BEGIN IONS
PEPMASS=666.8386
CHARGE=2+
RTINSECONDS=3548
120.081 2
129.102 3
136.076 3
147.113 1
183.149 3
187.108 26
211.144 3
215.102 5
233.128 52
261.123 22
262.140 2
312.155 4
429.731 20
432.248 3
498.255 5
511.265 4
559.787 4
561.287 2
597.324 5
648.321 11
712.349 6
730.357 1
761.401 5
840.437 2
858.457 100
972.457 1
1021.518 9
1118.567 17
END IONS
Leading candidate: DVPYPLSEAVDK
P(correct): 99%
Could also be: none close
Protein match: threonine--tRNA ligase (SMACR_03505, A0A8S8ZFC1)
Identified fragments:
  129.102 y1-H2O
  136.076 Imm-Y
  147.113 y1
  183.149 PL-CO internal
  187.108 a2
  211.144 PL internal
  215.102 b2
  233.128 PY-CO internal
  261.123 PY internal
  262.140 y2
  312.155 b3
  429.731 y8²⁺
  432.248 y4
  498.255 PLSEA internal
  511.265 y9²⁺
  559.787 y10²⁺
  561.287 y5
  597.324 PLSEAV internal
  648.321 y6
  761.401 y7
  858.457 y8
  972.457 b9
  1021.518 y9
  1118.567 y10

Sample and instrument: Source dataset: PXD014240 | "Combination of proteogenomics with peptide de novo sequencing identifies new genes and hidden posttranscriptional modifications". The sample comes from Sordaria macrospora. The sample: strain: R19027 (wild type); genotype: wild type; genome: PRJNA391581; material: mycelium; time: 7 days; medium: BMM liquid medium; method: trypsin digestion, pH 8. Peptides were generated by digestion with trypsin.